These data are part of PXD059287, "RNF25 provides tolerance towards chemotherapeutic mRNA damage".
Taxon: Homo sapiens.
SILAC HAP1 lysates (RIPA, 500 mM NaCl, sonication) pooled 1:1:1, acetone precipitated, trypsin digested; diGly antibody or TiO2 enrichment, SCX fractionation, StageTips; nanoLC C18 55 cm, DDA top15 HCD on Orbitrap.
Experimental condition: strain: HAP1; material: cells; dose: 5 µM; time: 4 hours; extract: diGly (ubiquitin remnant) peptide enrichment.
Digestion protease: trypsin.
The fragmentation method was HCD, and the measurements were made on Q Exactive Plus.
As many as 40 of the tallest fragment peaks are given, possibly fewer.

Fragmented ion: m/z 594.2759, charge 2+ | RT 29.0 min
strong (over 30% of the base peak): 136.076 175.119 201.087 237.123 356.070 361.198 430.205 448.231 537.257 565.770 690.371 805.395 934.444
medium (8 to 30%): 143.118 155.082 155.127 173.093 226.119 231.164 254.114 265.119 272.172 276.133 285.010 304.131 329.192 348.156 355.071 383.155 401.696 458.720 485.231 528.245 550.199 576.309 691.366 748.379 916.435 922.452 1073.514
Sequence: (-17.03)-QAAEDK(+114.04)SWR
Certainty: 99%
Other contenders: n/a
Precursor error: +0.5 ppm
Cleavages seen: 6 of 8
Fragment assignments: a2 = 155.082, y1 = 175.119, a3 = 226.119, b3 = 254.114, y2 = 361.198, b4 = 383.155, y3 = 448.231, y6-H2O 2+ = 458.720, y4 = 690.371, y5 = 805.395, y6-H2O = 916.435, y6 = 934.444